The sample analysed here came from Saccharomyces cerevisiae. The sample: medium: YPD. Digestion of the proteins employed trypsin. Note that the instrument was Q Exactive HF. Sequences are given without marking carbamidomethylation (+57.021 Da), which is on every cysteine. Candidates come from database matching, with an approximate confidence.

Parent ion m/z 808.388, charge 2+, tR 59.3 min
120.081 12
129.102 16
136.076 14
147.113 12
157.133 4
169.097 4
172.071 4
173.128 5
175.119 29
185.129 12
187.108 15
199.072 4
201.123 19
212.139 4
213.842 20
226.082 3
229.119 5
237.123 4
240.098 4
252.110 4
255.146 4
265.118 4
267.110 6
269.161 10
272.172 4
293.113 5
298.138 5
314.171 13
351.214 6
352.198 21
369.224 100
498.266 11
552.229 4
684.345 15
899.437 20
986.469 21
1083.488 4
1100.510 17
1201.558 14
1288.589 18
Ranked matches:
1) VDLSTNSSQWEPPR (0.99)
Elemental formula: C69H106N20O25
Calculated mass: 1614.7638 Da
Cleavages seen: 10 of 13
Protein: WW domain-containing protein WWM1 (WWM1, P43582)
Location: 29-42
Species: Saccharomyces cerevisiae
Observed mass: 1614.761 Da
Peptide ends: one end was not made by the enzyme
Labelled peaks: 369.224 is y3 | 175.119 is y1 | 986.469 is y8 | 352.198 is y3-NH3 | 899.437 is y7 | 201.123 is int(LS) | 1288.589 is y11 | 1100.510 is y9 | 187.108 is a2 | 684.345 is y5 | 1201.558 is y10 | 498.266 is y4 | 351.214 is y3-H2O | 229.119 is int(DL) | 173.128 is int(LS-CO) | 255.146 is y2-NH3 | 272.172 is y2 | 1083.488 is y9-NH3